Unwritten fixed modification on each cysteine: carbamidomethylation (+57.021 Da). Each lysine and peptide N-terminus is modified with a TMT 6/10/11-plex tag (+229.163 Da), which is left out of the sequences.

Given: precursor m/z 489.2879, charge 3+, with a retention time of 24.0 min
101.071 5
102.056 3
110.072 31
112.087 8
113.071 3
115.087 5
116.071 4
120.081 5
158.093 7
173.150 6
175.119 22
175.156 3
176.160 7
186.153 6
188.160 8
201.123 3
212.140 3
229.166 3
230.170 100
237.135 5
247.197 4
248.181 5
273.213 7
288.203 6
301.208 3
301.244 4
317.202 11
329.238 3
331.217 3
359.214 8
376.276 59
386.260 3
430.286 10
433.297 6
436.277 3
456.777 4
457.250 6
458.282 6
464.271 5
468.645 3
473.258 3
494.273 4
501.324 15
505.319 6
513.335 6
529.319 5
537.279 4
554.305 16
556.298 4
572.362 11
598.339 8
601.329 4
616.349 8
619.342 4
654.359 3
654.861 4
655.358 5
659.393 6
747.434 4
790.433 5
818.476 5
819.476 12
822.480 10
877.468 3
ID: SLAASPRPPQGR
Estimated probability: 99%
Modified residues: only the fixed ones; Chemical formula: C60[13C]4H109N20[15N]O18; Theoretical neutral mass: 1464.8364 Da; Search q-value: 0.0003
Ions assigned:
immonium Q	101.07
immonium R-NH3	112.09
y1-NH3	158.09
y1	175.12
whole tag	230.17
b1	317.20
b2	430.29
b7++	456.78
y4	457.25
b3	501.32
y5-NH3	537.28
y5	554.31
b4	572.36
b5	659.39
y7-NH3	790.43
y8-NH3	877.47

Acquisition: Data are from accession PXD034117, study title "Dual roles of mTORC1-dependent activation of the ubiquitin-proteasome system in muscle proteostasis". Organism: Mus musculus. Protease used: trypsin. MS used: Q Exactive HF.